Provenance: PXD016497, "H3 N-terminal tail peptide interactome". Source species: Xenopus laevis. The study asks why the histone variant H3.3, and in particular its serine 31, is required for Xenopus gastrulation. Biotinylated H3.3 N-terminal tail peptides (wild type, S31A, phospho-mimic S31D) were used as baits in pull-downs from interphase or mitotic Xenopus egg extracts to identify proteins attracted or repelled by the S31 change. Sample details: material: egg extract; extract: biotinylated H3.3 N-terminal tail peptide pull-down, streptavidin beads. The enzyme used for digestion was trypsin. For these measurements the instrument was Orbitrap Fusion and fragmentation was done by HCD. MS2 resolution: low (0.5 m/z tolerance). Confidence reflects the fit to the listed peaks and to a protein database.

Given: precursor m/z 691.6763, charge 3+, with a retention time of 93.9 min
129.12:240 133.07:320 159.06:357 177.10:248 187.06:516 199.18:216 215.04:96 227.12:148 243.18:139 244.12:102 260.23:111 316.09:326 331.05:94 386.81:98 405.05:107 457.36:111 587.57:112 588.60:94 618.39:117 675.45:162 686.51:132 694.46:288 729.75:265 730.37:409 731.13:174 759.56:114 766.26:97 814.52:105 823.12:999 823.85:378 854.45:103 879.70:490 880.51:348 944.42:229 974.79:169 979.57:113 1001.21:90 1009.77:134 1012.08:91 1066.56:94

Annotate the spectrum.
331.05 y2 +RR, 694.46 y11++, 730.37 y12++ +A, 823.12 y13++ +W, 879.70 y14++ +L, 944.42 y15++ +E, 979.57 y16++ +A, 187.06 b2 +DA, 316.09 b3 +E, 686.51 b6 +LWA, 159.06 Imm-W

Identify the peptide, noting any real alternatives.
#1 DAELWANVLEENNPFRR (99%)